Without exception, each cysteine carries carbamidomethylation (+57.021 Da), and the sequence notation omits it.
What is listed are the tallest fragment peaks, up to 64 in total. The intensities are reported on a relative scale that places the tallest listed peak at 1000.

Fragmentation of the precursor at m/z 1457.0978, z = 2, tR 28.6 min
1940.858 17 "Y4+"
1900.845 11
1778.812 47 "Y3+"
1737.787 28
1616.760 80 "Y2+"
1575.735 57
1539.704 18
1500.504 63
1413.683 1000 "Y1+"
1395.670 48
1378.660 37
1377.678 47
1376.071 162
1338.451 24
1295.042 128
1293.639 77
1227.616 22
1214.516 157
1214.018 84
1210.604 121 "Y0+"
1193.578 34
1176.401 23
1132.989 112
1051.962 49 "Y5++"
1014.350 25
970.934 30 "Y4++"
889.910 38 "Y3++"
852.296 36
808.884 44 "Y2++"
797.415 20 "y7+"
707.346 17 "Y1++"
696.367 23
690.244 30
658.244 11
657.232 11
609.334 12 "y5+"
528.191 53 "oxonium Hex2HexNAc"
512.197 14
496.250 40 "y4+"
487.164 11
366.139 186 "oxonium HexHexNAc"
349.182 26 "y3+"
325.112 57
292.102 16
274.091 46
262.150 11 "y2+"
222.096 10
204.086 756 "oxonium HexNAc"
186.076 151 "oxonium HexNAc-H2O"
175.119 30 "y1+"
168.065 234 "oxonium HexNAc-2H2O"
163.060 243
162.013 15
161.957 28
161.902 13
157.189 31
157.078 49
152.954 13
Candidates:
- GELNSTLFSSR carrying about 1703 Da of N-glycan of unsettled composition (prob. 90%)
Measured neutral mass: 2912.181 Da

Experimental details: The proteins had been digested by trypsin. The data were collected using HCD fragmentation.